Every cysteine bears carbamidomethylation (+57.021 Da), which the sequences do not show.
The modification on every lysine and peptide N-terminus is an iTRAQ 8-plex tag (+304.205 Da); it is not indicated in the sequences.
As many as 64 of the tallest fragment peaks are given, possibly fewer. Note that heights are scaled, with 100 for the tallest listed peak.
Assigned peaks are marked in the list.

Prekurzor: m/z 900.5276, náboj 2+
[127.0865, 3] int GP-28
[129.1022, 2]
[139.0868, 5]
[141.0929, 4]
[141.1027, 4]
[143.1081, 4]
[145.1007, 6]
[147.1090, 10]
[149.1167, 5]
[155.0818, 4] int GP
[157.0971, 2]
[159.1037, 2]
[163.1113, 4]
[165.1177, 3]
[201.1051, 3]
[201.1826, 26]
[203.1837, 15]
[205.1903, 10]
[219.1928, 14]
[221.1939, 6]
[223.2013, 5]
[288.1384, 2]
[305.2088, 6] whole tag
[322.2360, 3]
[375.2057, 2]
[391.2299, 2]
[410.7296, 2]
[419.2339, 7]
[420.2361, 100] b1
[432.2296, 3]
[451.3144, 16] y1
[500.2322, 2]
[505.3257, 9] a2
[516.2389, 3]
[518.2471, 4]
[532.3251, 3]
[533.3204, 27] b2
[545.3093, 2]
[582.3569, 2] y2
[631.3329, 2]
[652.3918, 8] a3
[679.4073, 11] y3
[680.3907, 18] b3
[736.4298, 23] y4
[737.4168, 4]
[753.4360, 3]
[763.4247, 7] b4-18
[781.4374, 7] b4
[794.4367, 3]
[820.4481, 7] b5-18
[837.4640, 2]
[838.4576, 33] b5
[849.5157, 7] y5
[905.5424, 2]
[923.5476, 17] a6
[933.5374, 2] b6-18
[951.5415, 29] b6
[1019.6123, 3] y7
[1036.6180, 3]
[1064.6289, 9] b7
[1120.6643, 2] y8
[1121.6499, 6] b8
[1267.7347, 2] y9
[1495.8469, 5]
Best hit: DIFTGLIGPMK
Probability correct: 0.99
Chemical formula: C69[13C]14H138N18[15N]2O21S | Calculated mass: 1799.0477 Da | Precursor mass error: -3.9 ppm | Explained intensity: 66% | Backbone bonds with an ion: 10 of 10 | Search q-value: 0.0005

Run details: The analysed material came from Capra hircus. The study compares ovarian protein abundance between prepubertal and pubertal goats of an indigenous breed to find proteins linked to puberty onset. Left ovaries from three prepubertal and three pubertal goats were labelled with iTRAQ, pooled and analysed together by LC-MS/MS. Sample conditions: strain: Anhui white goat; material: ovary; itraq mix: prepubertal and pubertal ovaries. The proteins were cleaved with trypsin. The measurements were made on Q Exactive HF.